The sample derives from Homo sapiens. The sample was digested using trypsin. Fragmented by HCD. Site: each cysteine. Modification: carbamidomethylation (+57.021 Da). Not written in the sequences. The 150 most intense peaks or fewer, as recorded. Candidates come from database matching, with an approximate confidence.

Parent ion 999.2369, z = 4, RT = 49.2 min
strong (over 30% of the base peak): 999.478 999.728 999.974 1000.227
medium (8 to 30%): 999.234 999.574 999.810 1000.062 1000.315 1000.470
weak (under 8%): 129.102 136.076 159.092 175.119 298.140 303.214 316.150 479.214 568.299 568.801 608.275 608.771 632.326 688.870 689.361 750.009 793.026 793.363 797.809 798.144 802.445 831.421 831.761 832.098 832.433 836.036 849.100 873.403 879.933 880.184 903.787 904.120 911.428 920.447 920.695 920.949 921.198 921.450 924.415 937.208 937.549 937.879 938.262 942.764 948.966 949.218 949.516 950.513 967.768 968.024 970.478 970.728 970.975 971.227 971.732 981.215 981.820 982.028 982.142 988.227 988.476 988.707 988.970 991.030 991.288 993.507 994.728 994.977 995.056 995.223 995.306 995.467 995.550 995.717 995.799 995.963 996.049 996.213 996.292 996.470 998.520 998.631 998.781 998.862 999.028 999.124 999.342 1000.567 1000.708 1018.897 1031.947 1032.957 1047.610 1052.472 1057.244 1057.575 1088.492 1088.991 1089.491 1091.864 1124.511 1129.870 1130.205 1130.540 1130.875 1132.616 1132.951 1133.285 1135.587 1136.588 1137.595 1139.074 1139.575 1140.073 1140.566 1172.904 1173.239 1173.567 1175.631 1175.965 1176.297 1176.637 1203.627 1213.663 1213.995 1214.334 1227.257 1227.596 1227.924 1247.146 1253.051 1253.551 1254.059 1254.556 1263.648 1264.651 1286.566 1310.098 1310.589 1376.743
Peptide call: DSLYKDAMQYASESKDTELAEELLQWFLQEEKR
Posterior probability: 0.99
Other possibilities: none in contention
Modified residues: none
Molecular formula: C176H269N43O61S
Precursor mass error: +4.9 ppm
Bond coverage: 21 of 32
Protein: Clathrin heavy chain 1 (CLTC, Q00610)
Position in protein: 1531-1563
Taxon: Homo sapiens
Marked peaks: immonium Y 136.08 | immonium W 159.09 | y1+ 175.12 | b3-H2O+ 298.14 | y2+ 303.21 | b3+ 316.15 | b4+ 479.21 | y8++ 568.30 | y8++ 13C 568.80 | b10++ 608.28 | b10++ 13C 608.77 | y9++ 632.33 | y10++ 688.87 | y5+ 689.36 | y6+ 802.45 | y20+++ 831.42 | y20+++ 13C 831.76 | y20+++ 13C2 832.10 | y20+++ 13C3 832.43 | b23+++ 873.40 | y30++++ 920.45 | y30++++ 13C 920.70 | y30++++ 13C2 920.95 | y30++++ 13C3 921.20 | b8+ 924.42 | y7+ 949.52 | y7+ 13C 950.51 | y32++++ 970.48 | y32++++ 13C 970.73 | y32++++ 13C2 970.98 | y32++++ 13C3 971.23 | precursor-H2O++++ 994.73 | precursor-NH3++++ 994.98 | precursor-NH3++++ 13C 995.22 | precursor-NH3++++ 13C2 995.47 | precursor-NH3++++ 13C3 995.72 | precursor++++ 999.23 | precursor++++ 13C 999.48 | precursor++++ 13C2 999.73 | precursor++++ 13C3 999.97 | b18++ 1031.95 | b9+ 1052.47 | b19++ 1088.49 | b19++ 13C 1088.99 | b19++ 13C2 1089.49 | y28+++ 1129.87 | y28+++ 13C 1130.21 | y28+++ 13C2 1130.54 | y28+++ 13C3 1130.88 | y8+ 1135.59 | y8+ 13C 1136.59 | y8+ 13C2 1137.60 | y18++ 1139.07 | y18++ 13C 1139.58 | y18++ 13C2 1140.07 | y18++ 13C3 1140.57 | b22++ 1253.05 | b22++ 13C 1253.55 | b22++ 13C2 1254.06 | b22++ 13C3 1254.56 | y9+ 1263.65 | y9+ 13C 1264.65 | b11+ 1286.57 | y10+ 1376.74